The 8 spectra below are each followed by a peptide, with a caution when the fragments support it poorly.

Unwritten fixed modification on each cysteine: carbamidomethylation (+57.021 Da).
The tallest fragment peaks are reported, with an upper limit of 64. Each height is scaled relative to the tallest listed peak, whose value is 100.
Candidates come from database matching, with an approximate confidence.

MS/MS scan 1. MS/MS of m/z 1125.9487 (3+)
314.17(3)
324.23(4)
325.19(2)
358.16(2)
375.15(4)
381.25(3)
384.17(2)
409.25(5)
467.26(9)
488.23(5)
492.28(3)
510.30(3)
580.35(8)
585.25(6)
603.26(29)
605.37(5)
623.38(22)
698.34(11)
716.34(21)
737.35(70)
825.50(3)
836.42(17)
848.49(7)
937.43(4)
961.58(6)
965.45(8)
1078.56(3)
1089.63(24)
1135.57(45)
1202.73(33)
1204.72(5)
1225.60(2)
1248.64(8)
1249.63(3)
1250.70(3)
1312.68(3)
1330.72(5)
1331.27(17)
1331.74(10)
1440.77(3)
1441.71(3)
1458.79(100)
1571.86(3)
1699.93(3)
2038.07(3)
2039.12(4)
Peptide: SSAELDIPPTLTLPQIQIPLLGLEVPENSYK (fairly high)
Bond coverage: 13 of 30
Ion assignments:
mz,ion
314.17,int AEL
324.23,int IPL
358.16,int ELD
375.15,b_4
381.25,int PLLG
409.25,int IPPT
467.26,int PQIQ
488.23,b_5
510.30,int PPTLT
580.35,int PQIQI
585.25,b_6-H2O
603.26,b_6
623.38,int PPTLTL
698.34,b_7-H2O
716.34,b_7
737.35,y_6
836.42,y_7
965.45,y_8
1078.56,y_9
1135.57,y_10
1248.64,y_11
1330.72,y_24 2+
1440.77,y_13-H2O
1458.79,y_13
1571.86,y_14
1699.93,y_15

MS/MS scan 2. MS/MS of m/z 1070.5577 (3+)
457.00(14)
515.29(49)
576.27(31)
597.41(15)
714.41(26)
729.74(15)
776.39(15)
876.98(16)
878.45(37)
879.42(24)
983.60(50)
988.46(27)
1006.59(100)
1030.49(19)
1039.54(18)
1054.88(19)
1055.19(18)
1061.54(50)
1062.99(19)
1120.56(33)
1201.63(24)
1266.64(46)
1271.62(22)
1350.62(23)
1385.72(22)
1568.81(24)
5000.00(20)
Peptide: unidentified

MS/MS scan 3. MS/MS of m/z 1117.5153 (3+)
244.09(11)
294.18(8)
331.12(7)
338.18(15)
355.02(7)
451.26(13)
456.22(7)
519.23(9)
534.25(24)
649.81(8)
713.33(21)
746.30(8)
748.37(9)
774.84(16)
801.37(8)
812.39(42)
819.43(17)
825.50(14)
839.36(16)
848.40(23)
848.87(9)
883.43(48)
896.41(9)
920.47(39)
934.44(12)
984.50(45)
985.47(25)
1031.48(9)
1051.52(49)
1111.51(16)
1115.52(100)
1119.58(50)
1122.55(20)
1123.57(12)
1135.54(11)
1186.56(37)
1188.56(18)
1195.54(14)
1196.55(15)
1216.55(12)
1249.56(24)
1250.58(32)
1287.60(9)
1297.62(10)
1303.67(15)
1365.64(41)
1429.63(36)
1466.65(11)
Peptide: SVCGFHLGYLDSETELIDQAMTAVM[Oxidation]DLYR (fairly high)
Bond coverage: 11 of 28
Ion assignments:
mz,ion
244.09,int DQ
338.18,y_2
451.26,y_3
713.33,y_5
774.84,b_14-H2O 2+
801.37,b_7
812.39,y_6
819.43,y_7-CH4SO
839.36,b_15-H2O 2+
883.43,y_7
934.44,y_16-H2O 2+
984.50,y_8
1051.52,y_9-CH4SO
1111.51,prec-H2O 3+
1115.52,y_9
1186.56,y_10
1249.56,b_11
1365.64,y_12-CH4SO
1429.63,y_12

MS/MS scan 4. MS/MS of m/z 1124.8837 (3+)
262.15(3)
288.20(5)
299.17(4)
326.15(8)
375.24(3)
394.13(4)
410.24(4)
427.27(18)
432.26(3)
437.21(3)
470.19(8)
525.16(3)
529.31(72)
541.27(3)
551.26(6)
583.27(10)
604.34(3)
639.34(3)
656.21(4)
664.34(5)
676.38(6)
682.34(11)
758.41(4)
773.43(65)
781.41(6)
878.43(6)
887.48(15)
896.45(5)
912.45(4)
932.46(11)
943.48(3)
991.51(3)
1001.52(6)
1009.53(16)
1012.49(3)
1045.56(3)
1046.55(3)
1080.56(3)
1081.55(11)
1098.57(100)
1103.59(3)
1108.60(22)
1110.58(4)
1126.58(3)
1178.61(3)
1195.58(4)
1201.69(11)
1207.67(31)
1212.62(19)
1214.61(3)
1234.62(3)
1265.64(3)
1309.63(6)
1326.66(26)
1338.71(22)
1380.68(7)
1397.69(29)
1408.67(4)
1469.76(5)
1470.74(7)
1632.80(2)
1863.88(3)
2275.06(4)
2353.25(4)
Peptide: KQGIPDEQIVVMMYDDIANNPNNPFPGSIR (high)
Bond coverage: 21 of 29
Ion assignments:
mz,ion
288.20,y_2
299.17,int QGI
326.15,int NNP
375.24,y_3
394.13,int YDD
410.24,b_4-NH3
427.27,b_4
432.26,y_4
470.19,int PDEQ
525.16,int MYDD
529.31,y_5
541.27,y_10-NH3 2+
583.27,int PDEQI
604.34,b_11 2+
639.34,b_6
676.38,y_6
682.34,int PDEQIV
773.43,y_7
878.43,b_8-H2O
887.48,y_8
896.45,b_8
991.51,b_9-H2O
1001.52,y_9
1009.53,b_9
1080.56,y_10-H2O
1081.55,y_10-NH3
1098.57,y_10
1108.60,b_10
1195.58,y_11-NH3
1207.67,b_11
1212.62,y_11
1309.63,y_12-NH3
1326.66,y_12
1338.71,b_12
1380.68,y_13-NH3
1397.69,y_13
1469.76,b_13
1632.80,b_14
2275.06,b_20

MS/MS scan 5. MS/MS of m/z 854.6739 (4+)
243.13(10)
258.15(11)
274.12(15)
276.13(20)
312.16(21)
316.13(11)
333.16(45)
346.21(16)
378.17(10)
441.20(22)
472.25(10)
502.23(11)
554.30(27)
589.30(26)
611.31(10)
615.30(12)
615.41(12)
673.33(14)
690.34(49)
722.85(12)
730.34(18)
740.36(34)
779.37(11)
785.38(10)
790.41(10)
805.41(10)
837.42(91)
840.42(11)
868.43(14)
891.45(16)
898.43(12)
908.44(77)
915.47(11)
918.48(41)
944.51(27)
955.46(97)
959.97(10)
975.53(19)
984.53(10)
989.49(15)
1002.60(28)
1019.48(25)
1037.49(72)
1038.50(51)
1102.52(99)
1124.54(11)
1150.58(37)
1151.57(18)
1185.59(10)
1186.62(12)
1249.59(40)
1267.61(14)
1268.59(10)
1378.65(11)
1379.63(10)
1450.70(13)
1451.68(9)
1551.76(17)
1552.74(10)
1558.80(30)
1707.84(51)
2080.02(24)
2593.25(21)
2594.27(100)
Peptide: NAFQTLFPHISIETHQTNWLEAFTNEAQK (fairly high)
Bond coverage: 13 of 28
Ion assignments:
mz,ion
243.13,int IE
258.15,y_2-NH3
276.13,int FQ
316.13,b_3-NH3
333.16,b_3
346.21,y_3
589.30,y_5
690.34,y_6
837.42,y_7
840.42,y_14 2+
908.44,y_8
1019.48,y_9-H2O
1037.49,y_9
1038.50,b_9-H2O
1124.54,b_19-H2O 2+
1150.58,y_10
1450.70,y_12
1551.76,y_13
2080.02,b_18
2594.27,y_22

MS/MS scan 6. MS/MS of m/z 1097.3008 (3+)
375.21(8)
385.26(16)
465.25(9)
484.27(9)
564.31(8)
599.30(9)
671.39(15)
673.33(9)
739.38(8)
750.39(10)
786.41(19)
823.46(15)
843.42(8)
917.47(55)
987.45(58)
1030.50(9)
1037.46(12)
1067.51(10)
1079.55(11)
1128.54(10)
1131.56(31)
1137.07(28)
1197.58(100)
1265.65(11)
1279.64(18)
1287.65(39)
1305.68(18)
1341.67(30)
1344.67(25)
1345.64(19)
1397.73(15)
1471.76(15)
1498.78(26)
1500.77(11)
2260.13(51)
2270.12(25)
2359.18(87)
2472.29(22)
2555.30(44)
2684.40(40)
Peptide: none found

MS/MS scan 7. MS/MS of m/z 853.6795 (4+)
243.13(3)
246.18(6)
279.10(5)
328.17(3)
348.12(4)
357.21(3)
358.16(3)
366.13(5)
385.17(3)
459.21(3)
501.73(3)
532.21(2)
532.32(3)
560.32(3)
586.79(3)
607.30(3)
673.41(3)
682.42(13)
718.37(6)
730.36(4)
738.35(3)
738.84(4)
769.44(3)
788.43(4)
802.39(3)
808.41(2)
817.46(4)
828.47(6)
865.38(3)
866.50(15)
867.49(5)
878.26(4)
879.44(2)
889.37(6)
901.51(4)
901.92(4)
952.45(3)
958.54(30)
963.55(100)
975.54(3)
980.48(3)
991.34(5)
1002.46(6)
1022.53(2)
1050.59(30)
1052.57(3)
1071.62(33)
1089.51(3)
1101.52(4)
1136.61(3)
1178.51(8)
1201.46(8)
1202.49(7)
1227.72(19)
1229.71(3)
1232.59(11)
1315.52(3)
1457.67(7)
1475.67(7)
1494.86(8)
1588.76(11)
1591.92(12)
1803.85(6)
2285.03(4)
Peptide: AENEAGVGHPSEPTVIMTIEDAISPPSPPLEVK (fairly high)
Bond coverage: 11 of 32
Ion assignments:
mz,ion
243.13,int IE
246.18,y_2
357.21,y_3-H2O
358.16,int IED
459.21,int TIED
682.42,y_6
738.35,b_15 2+
769.44,y_7
865.38,b_9
866.50,y_8
901.92,b_18-H2O 2+
963.55,y_9
1050.59,y_10
1089.51,b_21 2+
1178.51,b_12
1457.67,b_15-H2O
1475.67,b_15
1588.76,b_16

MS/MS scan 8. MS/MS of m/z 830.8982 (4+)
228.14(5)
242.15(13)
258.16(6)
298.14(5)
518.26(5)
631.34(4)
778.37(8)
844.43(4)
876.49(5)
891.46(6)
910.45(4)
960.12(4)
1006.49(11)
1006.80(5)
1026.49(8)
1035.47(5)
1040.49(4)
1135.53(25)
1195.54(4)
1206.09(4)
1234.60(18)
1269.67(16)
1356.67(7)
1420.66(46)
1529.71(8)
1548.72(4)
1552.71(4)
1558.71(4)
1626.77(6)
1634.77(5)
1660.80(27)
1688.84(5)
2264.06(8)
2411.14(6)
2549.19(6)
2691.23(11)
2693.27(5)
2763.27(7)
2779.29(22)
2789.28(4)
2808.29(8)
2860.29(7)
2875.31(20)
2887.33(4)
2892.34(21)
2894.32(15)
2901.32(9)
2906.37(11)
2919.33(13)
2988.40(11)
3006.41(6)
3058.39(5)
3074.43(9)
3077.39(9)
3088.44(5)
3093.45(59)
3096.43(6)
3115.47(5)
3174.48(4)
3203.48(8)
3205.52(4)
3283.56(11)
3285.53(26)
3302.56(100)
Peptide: no peptide assigned

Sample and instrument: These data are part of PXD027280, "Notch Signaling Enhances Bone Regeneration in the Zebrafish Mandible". The sample was obtained from Danio rerio. The protease used was trypsin. The spectra were recorded on Q Exactive HF. Fragment peaks have been charge-reduced to 1+ wherever their charge could be determined.